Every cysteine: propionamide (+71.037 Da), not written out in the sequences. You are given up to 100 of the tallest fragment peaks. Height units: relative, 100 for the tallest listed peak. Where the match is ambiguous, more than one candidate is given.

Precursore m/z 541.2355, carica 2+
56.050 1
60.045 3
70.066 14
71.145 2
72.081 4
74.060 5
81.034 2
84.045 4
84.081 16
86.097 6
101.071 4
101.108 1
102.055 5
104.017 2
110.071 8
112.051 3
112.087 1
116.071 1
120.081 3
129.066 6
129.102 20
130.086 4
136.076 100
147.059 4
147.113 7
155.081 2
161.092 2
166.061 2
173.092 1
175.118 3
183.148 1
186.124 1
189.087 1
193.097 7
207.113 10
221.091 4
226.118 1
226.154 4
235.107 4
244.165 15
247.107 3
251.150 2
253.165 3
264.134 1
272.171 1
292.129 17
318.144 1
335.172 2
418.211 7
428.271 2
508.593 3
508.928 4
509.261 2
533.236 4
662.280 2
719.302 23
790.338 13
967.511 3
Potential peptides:
  AGYAGEDCPK: confident
Formula: C45H68N12O17S; Intensity explained: 77%; Order taken from the database: A1-G2
Peak assignments: 147.113 = y1; 244.165 = y2; 418.211 = y3; 533.236 = y4; 662.280 = y5; 719.302 = y6; 790.338 = y7; 129.066 = b2; 292.129 = b3; 129.102 = y1-H2O; 130.086 = y1-NH3; 226.154 = y2-H2O; 101.071 = a2; 264.134 = a3; 193.097 = int(GY-CO); 207.113 = int(YA-CO); 221.091 = int(GY); 235.107 = int(YA); 70.066 = immonium P; 84.045 = immonium E-H2O; 84.081 = immonium K-NH3; 101.108 = immonium K; 102.055 = immonium E; 136.076 = immonium Y

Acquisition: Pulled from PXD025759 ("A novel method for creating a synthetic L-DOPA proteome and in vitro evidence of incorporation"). The sample was taken from Homo sapiens. Conditions of this sample: strain: SH-SY5Y; material: cell lysate tryptic digest (pooled, untreated cells); treatment: none (unconverted control digest); dose: none. The digestion used trypsin. The peptides were measured on Q Exactive.